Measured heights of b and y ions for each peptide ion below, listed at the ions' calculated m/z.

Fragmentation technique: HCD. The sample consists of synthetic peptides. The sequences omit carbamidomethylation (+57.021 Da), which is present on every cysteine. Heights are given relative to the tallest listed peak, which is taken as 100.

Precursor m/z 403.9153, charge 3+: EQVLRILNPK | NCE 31
147.113 10 y1
244.166 64 y2
258.108 2 b2
358.208 12 y3
370.742 60 y6++
427.285 100 y7++
471.293 10 y4
476.819 87 y8++
540.848 6 y9++
584.377 8 y5
740.478 1 y6
853.562 1 y7

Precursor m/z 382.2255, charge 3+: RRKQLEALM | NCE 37
150.058 57 y1
157.108 2 b2++
221.156 1 b3++
263.142 1 y2
285.185 5 b4++
313.210 4 b2
341.727 9 b5++
406.248 100 b6++
441.767 33 b7++
498.309 5 b8++
682.447 2 b5
811.490 6 b6
882.527 5 b7

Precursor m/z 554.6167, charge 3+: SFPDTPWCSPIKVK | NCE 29
147.113 12 y1
235.108 22 b2
246.181 8 y2
292.710 8 y5++
336.226 3 y6++
374.276 7 y3
416.241 1 y7++
487.360 1 y4
509.281 3 y8++
557.807 37 y9++
584.413 22 y5
608.331 37 y10++
665.845 10 y11++
671.445 19 y6
714.371 100 y12++
831.476 17 y7
1017.555 7 y8
1114.608 31 y9
1215.655 3 y10
1330.682 3 y11

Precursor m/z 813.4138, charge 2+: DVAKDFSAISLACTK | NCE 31
147.113 31 y1
215.103 46 b2
248.160 21 y2
286.140 14 b3
408.191 48 y3
479.228 39 y4
529.262 39 b5
592.312 16 y5
670.848 54 y12++
676.330 22 b6
679.344 66 y6
706.366 51 y13++
755.900 14 y14++
763.362 9 b7
792.428 31 y7
834.399 9 b8
863.466 33 y8
947.483 10 b9
950.498 48 y9
1097.566 52 y10
1212.593 100 y11
1340.688 21 y12
1411.725 10 y13

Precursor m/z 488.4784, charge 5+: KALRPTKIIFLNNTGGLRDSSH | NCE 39
156.077 100 y1
243.109 7 y2
330.141 5 y3
341.234 2 b9+++
386.191 3 y7++
390.257 3 b10+++
398.264 5 b7++
414.702 16 y8++
445.168 2 y4
454.806 10 b8++
465.225 8 y9++
469.325 3 b4
511.348 6 b9++
522.247 6 y10++
579.268 5 y11++
584.882 2 b10++
601.269 4 y5
667.425 10 b6
714.353 2 y6
771.374 4 y7
795.520 5 b7
828.396 12 y8
908.604 2 b8
929.444 4 y9

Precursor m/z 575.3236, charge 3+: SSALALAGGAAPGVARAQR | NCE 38
175.071 5 b2
175.119 22 y1
246.108 24 b3
301.180 1 y5++
303.178 2 y2
359.193 11 b4
374.215 6 y3
379.225 1 y7++
427.751 34 y8++
430.230 12 b5
463.270 11 y9++
498.789 6 y10++
527.299 20 y11++
530.316 1 y4
543.314 2 b6
555.810 94 y12++
591.329 100 y13++
601.353 3 y5
647.871 63 y14++
683.389 61 y15++
700.421 1 y6
739.931 9 y16++
757.443 2 y7
775.450 4 y17++
854.495 17 y8
925.533 3 y9
1110.613 2 y12
1181.650 1 y13

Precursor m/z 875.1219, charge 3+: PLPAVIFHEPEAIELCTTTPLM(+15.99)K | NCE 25
147.113 10 y1
211.144 79 b2
294.148 10 y2
308.197 2 b3
379.234 5 b4
478.302 5 b5
484.233 17 y8++
502.782 4 b9++
504.285 69 y4
540.775 13 y9++
591.386 7 b6
605.333 23 y5
615.830 4 b11++
651.348 25 b12++
706.380 27 y6
707.890 15 b13++
738.455 3 b7
772.411 51 b14++
807.428 40 y7
810.405 9 y14++
828.953 13 b15++
908.969 6 b16++
943.455 6 y16++
959.493 4 b17++
967.459 49 y8
1004.556 10 b9
1016.990 6 y17++
1060.540 3 b19++
1073.532 7 y18++
1080.543 28 y9
1123.066 6 y19++
1158.584 7 y20++
1207.111 100 y21++
1209.585 22 y10
1263.653 5 y22++
1301.689 9 b12
1322.669 5 y11
1414.773 9 b13
1543.816 7 b14
1619.802 4 y14

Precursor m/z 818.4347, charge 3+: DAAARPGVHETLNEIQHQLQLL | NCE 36
132.102 28 y1
187.071 25 b2
245.186 35 y2
258.108 13 b3
329.146 4 b4
369.698 2 b8++
373.245 5 y3
438.228 84 b9++
485.247 33 b5
502.749 90 b10++
553.273 89 b11++
609.815 22 b12++
639.321 12 b7
666.836 37 b13++
731.358 100 b14++
738.389 82 b8
787.900 27 b15++
851.929 43 b16++
875.448 20 b9
920.458 21 b17++
984.488 28 b18++
1004.491 9 b10
1041.030 16 b19++
1105.059 13 b20++
1218.623 6 b12
1235.674 4 y10